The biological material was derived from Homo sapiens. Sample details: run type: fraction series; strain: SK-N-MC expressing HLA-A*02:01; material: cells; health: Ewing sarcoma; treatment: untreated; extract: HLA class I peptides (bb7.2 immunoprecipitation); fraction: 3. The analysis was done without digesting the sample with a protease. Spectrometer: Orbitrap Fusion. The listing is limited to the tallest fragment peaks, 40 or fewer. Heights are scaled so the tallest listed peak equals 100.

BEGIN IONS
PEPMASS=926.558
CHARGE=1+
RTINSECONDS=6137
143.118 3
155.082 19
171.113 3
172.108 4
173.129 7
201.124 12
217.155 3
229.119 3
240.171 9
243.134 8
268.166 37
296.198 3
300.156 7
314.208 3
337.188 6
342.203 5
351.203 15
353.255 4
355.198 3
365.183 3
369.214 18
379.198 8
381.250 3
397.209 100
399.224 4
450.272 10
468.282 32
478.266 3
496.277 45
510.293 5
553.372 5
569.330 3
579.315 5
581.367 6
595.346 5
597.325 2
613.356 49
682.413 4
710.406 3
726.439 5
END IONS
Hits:
  SLLPGLEVV 85%
  LSIPGILDV 10%
Modified residues: none
Molecular formula: C43H75N9O13
Calculated monoisotopic mass: 925.5484 Da
Intensity explained: 73%
Cleavages seen: 5 of 8
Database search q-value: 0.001
Source protein: MyoD family inhibitor (MDFI, Q99750)
Protein positions: 30-38
Measured neutral mass: 925.551 Da
Marked peaks for the first candidate: 217.16 (y2), 613.36 (y6), 726.44 (y7), 201.12 (b2), 314.21 (b3), 468.28 (b5), 581.37 (b6), 710.41 (b7), 595.35 (y6-H2O), 450.27 (b5-H2O), 173.13 (a2), 553.37 (a6), 682.41 (a7), 268.17 (int LPG), 300.16 (int GLE), 342.20 (int LEV), 381.25 (int LLPG), 397.21 (int PGLE), 399.22 (int GLEV), 496.28 (int PGLEV)